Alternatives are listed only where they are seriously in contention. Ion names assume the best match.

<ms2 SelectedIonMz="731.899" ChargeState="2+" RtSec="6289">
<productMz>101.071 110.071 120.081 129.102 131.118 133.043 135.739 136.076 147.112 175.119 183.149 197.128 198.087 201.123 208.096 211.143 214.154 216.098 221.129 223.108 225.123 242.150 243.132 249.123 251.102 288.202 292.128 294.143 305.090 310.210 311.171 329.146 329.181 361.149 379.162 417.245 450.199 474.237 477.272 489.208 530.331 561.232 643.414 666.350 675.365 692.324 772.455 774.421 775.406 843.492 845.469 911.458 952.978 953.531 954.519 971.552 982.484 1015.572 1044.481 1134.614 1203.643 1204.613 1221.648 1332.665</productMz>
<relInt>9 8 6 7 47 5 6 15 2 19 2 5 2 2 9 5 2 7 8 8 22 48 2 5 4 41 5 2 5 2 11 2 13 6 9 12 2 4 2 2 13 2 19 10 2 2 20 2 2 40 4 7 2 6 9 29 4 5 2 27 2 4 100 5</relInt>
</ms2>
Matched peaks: 175.119 = y1 | 288.202 = y2 | 417.245 = y3 | 530.331 = y4 | 643.414 = y5 | 772.455 = y6 | 843.492 = y7 | 971.552 = y8 | 1134.614 = y9 | 1221.648 = y10 | 242.150 = b2 | 329.181 = b3 | 954.519 = y8-NH3 | 477.272 = y8-H2O++ | 1203.643 = y10-H2O | 1204.613 = y10-NH3 | 666.350 = y11-H2O++ | 225.123 = b2-NH3 | 311.171 = b3-H2O | 474.237 = b4-H2O | 214.154 = a2 | 198.087 = QS-H2O internal | 216.098 = QS internal | 223.108 = SY-CO internal | 243.132 = EI internal | 251.102 = SY internal | 292.128 = YQ internal | 329.146 = QAE internal | 361.149 = QSY-H2O internal | 379.162 = QSY internal | 450.199 = SYQA internal | 101.071 = Imm-Q | 136.076 = Imm-Y
Sequences that fit:
1. LQSYQAEIIELR (99%)
Formula: C65H107N17O21
Intensity explained: 75%
Bonds covered: 10 of 11
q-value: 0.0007
Stretches of unproven order: L1-Q2

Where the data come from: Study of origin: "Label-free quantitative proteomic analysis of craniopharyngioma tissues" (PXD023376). The sample comes from Homo sapiens. Experimental condition: material: tumor tissue; clinical group: adamantinomatous craniopharyngioma. Protease: trypsin. Acquired on Q Exactive Plus with HCD.